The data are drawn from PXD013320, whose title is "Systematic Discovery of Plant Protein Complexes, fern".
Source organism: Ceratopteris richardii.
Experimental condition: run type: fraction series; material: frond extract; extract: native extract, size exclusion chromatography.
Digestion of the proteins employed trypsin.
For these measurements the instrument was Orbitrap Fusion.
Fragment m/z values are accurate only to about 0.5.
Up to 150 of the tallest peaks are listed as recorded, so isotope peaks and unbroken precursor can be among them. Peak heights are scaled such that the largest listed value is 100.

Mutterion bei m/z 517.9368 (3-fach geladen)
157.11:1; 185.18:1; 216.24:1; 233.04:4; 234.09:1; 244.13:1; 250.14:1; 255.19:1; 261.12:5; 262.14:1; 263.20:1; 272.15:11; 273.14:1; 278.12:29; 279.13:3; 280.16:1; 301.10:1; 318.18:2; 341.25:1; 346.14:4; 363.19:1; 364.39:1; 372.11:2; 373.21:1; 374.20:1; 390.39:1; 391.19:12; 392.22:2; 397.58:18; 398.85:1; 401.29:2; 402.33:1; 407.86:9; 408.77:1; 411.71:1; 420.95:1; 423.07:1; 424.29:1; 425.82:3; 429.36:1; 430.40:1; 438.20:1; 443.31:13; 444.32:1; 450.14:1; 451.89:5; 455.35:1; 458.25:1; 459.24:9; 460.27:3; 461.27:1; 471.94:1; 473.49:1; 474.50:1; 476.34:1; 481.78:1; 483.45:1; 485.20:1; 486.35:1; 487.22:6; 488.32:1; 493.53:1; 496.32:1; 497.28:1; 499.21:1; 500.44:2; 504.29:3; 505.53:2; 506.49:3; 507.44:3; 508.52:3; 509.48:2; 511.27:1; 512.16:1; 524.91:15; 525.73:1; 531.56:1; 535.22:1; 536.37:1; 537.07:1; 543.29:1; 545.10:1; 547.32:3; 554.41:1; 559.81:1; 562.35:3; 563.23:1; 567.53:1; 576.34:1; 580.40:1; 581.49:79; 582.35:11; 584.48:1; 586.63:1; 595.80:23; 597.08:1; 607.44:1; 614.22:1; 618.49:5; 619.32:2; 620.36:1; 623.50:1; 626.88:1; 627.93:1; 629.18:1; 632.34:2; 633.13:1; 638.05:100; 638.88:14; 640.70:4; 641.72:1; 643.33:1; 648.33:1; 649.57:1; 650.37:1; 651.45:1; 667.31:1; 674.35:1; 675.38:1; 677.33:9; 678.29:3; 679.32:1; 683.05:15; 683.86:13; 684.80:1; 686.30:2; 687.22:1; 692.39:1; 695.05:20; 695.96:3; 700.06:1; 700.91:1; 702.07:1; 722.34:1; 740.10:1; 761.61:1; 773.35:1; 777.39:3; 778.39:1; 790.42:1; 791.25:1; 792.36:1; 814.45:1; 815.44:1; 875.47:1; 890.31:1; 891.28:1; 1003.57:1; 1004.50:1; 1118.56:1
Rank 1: YNILYAHYIEPR
Estimated probability: 90%
Other possibilities: YNILYAHYLEPR 5%
These differ only by I and L, which have the same mass.
Mods: none
Formula: C74H106N18O19
Error: +0.3 ppm
Share of listed intensity explained: 57%
Bonds covered: 8 of 11
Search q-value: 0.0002
Fragment annotation (best match): 261.12 b2-NH3, 272.15 y2, 278.12 b2, 391.19 b3, 392.22 b3 isotope, 407.86 y6 2+, 425.82 y10 3+, 443.31 y7 2+, 487.22 b4-NH3, 488.32 b4-NH3 isotope, 504.29 b4, 524.91 y8 2+, 581.49 y9 2+, 638.05 y10 2+, 640.70 b10 2+, 677.33 y5, 678.29 y5 isotope, 695.05 y11 2+